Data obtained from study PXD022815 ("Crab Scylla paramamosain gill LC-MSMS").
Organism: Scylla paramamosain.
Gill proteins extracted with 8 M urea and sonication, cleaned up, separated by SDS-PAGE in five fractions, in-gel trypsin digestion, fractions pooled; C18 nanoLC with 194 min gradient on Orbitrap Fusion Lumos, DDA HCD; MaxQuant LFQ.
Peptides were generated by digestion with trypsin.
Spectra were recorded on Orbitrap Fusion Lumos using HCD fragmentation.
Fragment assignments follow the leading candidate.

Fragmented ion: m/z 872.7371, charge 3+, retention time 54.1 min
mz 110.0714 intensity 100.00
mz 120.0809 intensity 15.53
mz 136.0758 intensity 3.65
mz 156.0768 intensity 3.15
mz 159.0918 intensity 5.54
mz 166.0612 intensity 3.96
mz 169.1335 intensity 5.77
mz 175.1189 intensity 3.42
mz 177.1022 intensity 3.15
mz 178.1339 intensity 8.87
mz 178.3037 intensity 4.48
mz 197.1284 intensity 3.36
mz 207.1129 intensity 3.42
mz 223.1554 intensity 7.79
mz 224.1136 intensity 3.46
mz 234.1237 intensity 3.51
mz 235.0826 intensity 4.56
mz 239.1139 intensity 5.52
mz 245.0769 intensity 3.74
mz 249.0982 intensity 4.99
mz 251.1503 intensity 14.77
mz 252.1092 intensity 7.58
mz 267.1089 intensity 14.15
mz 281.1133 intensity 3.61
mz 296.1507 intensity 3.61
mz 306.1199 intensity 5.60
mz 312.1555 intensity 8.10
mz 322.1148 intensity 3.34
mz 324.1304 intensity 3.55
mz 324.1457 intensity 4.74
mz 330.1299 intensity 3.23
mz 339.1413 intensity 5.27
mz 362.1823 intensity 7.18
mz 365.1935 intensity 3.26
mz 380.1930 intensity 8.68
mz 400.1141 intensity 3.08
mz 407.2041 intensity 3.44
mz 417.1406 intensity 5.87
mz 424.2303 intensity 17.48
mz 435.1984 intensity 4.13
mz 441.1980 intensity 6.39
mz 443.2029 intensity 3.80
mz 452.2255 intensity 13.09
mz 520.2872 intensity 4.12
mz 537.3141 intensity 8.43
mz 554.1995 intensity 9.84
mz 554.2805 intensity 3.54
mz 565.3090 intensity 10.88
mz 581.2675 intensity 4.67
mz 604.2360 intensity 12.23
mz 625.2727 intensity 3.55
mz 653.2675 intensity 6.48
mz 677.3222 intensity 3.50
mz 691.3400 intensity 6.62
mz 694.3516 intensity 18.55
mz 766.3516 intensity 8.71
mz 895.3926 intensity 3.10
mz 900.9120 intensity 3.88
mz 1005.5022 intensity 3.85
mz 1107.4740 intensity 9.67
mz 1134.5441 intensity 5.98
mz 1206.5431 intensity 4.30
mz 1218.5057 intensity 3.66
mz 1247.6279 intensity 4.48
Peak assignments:
ion	m/z
y2 +FD	281.1133
y5 +HEG	604.2360
b4	452.2255
b5 +L	565.3090
b6 +E	694.3516
b9 +PVD	1005.5022
b10 +E	1134.5441
b11 +L	1247.6279
b15++	900.9120
b4-NH3	435.1984
b6-NH3	677.3222
a4	424.2303
a5	537.3141
int. PV-CO	169.1335
int. PV	197.1284
int. HL-CO	223.1554
int. NH-CO	224.1136
int. HE-CO	239.1139
int. DE	245.0769
int. HE-H2O	249.0982
int. HL	251.1503
int. NH	252.1092
int. HE	267.1089
int. HW-CO	296.1507
int. HEG-H2O	306.1199
int. PVD	312.1555
int. HEG	324.1304
int. HW	324.1457
int. DDV	330.1299
int. SNH	339.1413
int. HLE-H2O	362.1823
int. NHL	365.1935
int. HLE	380.1930
int. WDD	417.1406
int. EPVD	441.1980
int. HWDD	554.1995
int. PVDEL	554.2805
int. PVDELH	691.3400
immonium H	110.0714
immonium F	120.0809
immonium W	159.0918
Proposed peptides: {"LSNHLEPVDELHWDDVIHEGFD": "90%"}
Monoisotopic mass: 2615.1928 Da | Mass error: -1.3 ppm | Bonds covered: 9 of 21 | Protein match: Tyrosinase copper-binding domain-containing protein (O3P69_015327, A0AAW0T520) | Residues: 253-274 | Organism: Scylla paramamosain | Observed mass: 2615.189 Da | Specificity: one end was not made by the enzyme | Residues the ladder does not order: L1-H4, P7-D9, H12-D15, V16-I17, H18-G20, F21-D22